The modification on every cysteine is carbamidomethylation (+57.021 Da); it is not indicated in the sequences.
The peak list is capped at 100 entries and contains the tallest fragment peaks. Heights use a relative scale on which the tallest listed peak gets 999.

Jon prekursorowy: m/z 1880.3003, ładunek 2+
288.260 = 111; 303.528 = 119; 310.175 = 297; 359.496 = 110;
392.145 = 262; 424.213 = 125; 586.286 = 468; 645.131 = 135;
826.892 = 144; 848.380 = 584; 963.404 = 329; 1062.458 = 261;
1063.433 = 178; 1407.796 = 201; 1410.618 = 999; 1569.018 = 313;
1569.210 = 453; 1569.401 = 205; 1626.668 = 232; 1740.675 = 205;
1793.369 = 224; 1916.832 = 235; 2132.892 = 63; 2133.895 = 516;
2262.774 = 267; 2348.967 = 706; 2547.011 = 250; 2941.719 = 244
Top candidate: GLGDDLTEEEIDDMIRDTDTDGSGFVDFDEFYK
Assignment confidence: toss-up, 60%
Also possible: none found
Neutral mass: 3758.586 Da
Fragment assignments: y12 (1410.618), y6 (848.380), b19 (2133.895), y4 (586.286), y7 (963.404), y2 (310.175), int(FDE) (392.145), y8 (1062.458), y14 (1626.668)

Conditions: Material from Schistosoma mansoni was analysed. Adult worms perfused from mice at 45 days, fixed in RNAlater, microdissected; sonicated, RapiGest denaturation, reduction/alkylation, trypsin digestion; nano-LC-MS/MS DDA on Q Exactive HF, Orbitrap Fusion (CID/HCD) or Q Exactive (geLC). Sample conditions: material: esophageal fragment; time: adult, 45 days after mouse infection. The enzyme used for digestion was trypsin.